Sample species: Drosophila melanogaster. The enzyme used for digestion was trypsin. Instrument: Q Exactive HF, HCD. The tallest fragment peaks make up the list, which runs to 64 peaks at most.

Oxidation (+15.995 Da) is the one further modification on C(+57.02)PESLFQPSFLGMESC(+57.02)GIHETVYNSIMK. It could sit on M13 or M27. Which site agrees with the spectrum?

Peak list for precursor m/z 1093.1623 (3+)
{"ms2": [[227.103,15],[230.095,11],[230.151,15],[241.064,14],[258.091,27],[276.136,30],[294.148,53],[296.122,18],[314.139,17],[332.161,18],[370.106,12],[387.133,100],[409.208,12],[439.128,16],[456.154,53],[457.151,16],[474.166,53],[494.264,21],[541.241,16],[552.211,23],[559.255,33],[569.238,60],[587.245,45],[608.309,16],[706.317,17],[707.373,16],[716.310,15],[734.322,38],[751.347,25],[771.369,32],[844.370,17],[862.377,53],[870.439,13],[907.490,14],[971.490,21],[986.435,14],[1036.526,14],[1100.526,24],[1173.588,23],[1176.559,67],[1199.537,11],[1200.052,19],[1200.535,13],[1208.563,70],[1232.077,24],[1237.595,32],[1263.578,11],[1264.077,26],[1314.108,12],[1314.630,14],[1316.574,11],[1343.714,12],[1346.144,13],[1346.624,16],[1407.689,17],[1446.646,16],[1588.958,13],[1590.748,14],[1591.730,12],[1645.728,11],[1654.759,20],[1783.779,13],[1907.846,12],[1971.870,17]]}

The site is M27: C(+57.02)PESLFQPSFLGMESC(+57.02)GIHETVYNSIM(+15.99)K. Checked against y_2 at 294.148, y_6 at 771.369 and y_10 at 1237.595: M27 fits, no fit for M13.

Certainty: 0.99
Marked peaks: 294.148 y_2 +M(+15.99)K | 494.264 y_4 +SI | 608.309 y_5 +N | 771.369 y_6 +Y | 870.439 y_7 +V | 971.490 y_8 +T | 1100.526 y_9 +E | 1237.595 y_10 +H | 1407.689 y_12 +GI | 1654.759 y_14 +SC(+57.02) | 1783.779 y_15 +E | 1971.870 y_17 +GM | 986.435 y_17++ | 1208.563 y_21++ | 258.091 b_2 +C(+57.02)P | 387.133 b_3 +E | 474.166 b_4 +S | 587.245 b_5 +L | 734.322 b_6 +F | 862.377 b_7 +Q | 230.151 y_2-CH4SO | 276.136 y_2-H2O | 707.373 y_6-CH4SO | 907.490 y_8-CH4SO | 1036.526 y_9-CH4SO | 1173.588 y_10-CH4SO | 1176.559 y_21-CH4SO++ | 1199.537 y_21-H2O++ | 1200.052 y_21-NH3++ | 1263.578 y_22-H2O++ | 1264.077 y_22-NH3++ | 456.154 b_4-H2O | 569.238 b_5-H2O | 716.310 b_6-H2O | 844.370 b_7-H2O | 1346.624 b_12-NH3 | 230.095 a_2 | 559.255 a_5 | 227.103 internal-PE | 332.161 internal-PSF